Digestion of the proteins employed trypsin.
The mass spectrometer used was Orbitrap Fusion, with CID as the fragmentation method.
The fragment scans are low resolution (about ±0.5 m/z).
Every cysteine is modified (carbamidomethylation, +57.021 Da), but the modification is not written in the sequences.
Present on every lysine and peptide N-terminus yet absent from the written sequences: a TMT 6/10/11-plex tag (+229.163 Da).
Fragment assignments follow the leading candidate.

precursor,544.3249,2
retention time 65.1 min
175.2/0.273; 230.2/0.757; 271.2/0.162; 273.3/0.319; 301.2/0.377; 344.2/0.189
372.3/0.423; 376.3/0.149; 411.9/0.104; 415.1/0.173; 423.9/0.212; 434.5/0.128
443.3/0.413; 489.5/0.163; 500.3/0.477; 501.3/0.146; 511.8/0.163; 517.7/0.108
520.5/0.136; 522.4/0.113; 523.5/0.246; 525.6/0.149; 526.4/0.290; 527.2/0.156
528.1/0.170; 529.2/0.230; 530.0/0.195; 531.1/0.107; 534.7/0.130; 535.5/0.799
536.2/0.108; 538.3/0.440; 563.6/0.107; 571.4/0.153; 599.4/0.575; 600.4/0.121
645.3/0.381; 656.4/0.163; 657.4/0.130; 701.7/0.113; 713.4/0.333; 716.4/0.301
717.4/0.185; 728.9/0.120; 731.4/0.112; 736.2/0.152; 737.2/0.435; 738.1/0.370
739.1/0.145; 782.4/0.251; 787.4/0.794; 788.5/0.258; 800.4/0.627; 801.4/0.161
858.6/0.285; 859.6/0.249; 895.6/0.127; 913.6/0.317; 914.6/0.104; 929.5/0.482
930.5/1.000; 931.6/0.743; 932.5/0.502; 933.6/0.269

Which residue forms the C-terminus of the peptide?
That is arginine (R).

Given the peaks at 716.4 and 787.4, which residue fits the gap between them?
Observed 71.0, residue mass 71.0, matched to alanine (A).

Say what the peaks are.
175.2 -> y1+ +R, 645.3 -> y7+, 716.4 -> y8+ +A, 787.4 -> y9+ +A, 301.2 -> b1+ +A, 372.3 -> b2+ +A, 443.3 -> b3+ +A, 500.3 -> b4+ +G, 599.4 -> b5+ +V, 656.4 -> b6+ +G, 713.4 -> b7+ +G, 800.4 -> b8+ +S, 913.6 -> b9+ +L, 271.2 -> y2-NH3+, 782.4 -> b8-H2O+, 895.6 -> b9-H2O+, 273.3 -> a1+, 344.2 -> a2+, 571.4 -> a5+ or y6-NH3+, 535.5 -> p-H2O++, 501.3 -> b4+ 13C, 600.4 -> b5+ 13C, 788.5 -> y9+ 13C, 801.4 -> b8+ 13C, 914.6 -> b9+ 13C

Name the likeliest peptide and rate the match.
AAAGVGGSLR, 0.99

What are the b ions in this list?
b1, b2, b3, b4, b5, b6, b7, b8 and b9.

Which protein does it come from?
Leucine zipper putative tumor suppressor 2 (LZTS2, Q9BRK4), residues 563 to 572.

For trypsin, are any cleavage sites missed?
No missed cleavages.